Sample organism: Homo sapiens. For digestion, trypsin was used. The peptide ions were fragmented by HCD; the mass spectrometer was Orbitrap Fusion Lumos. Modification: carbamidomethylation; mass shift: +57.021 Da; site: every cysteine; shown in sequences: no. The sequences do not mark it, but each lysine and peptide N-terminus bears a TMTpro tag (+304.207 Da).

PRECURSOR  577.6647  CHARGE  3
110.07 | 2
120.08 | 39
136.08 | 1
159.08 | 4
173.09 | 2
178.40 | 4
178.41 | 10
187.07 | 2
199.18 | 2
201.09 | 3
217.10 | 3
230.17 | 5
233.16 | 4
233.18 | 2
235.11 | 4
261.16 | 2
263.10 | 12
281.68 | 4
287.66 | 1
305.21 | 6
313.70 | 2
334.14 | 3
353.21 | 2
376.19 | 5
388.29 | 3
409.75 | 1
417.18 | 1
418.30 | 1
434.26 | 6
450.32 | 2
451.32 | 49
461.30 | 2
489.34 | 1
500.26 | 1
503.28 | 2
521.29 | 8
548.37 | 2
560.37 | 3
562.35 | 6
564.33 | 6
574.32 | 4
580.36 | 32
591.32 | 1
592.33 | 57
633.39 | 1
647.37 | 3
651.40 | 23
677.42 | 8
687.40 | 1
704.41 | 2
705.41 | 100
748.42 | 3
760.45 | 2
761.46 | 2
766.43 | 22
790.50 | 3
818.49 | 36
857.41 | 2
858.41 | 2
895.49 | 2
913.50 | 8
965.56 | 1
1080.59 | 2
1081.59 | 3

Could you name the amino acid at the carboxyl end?
Residue: lysine (K).

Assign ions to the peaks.
451.32 [y1]; 580.36 [y2]; 651.40 [y3]; 766.43 [y4]; 913.50 [y5]; 434.26 [b1]; 521.29 [b2]; 592.33 [b3]; 705.41 [b4]; 818.49 [b5]; 965.56 [b6]; 1080.59 [b7]; 562.35 [y2-H2O]; 281.68 [y2-H2O++]; 633.39 [y3-H2O]; 748.42 [y4-H2O]; 895.49 [y5-H2O]; 503.28 [b2-H2O]; 574.32 [b3-H2O]; 687.40 [b4-H2O]; 564.33 [a3]; 677.42 [a4]; 790.50 [a5]; 159.08 [int SA]; 173.09 [int AE-CO]; 187.07 [int DA]; 201.09 [int AE]; 233.16 [int LF-CO]; 235.11 [int FD-CO]; 261.16 [int LF]; 263.10 [int FD]; 334.14 [int FDA]; 376.19 [int LFD]; 120.08 [imm F]; 305.21 [whole tag]; 1081.59 [b7 iso1]

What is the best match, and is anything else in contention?
ESALLFDAEK, probability 99%
Further peaks fit a co-eluting peptide: GVEGLIDIENPNR, 3+, precursor 577.32. Ions: 461.30 [b2]; 500.26 [y4]; 647.37 [b4]; 760.45 [b5]; 857.41 [y7]